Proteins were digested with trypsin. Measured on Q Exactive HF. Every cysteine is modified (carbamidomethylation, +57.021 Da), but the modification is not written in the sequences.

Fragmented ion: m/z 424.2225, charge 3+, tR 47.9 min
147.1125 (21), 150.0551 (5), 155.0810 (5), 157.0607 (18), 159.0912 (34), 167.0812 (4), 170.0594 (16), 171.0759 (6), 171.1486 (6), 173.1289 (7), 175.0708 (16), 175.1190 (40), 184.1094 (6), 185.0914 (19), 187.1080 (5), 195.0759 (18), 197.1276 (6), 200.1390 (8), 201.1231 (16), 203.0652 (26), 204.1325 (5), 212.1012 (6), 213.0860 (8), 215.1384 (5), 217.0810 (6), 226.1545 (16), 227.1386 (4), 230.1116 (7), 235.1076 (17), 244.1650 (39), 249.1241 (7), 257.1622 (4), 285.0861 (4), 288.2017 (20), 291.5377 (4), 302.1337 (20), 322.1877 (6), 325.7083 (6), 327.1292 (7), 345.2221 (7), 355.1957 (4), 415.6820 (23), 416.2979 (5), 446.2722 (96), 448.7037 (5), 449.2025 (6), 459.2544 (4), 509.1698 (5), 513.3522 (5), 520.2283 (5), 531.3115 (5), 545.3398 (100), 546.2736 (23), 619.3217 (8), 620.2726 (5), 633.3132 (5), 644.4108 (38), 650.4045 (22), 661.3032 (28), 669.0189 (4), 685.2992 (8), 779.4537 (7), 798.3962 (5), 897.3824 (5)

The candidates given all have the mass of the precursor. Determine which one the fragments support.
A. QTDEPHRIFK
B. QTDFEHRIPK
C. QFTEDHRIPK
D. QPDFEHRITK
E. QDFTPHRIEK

B, that is, QTDFEHRIPK.

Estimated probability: 0.99
Peak identities: 244.1650 (y2+), 650.4045 (y5+), 147.1125 (y1+), 226.1545 (y2-H2O+), 213.0860 (b2-NH3+), 779.4537 (y6+), 327.1292 (b3-H2O+), 230.1116 (b2+), 212.1012 (b2-H2O+), 449.2025 (b7-NH3++), 325.7083 (y5++), 897.3824 (b7-NH3+), 448.7037 (b7-H2O++), 513.3522 (y4+), 227.1386 (y2-NH3+)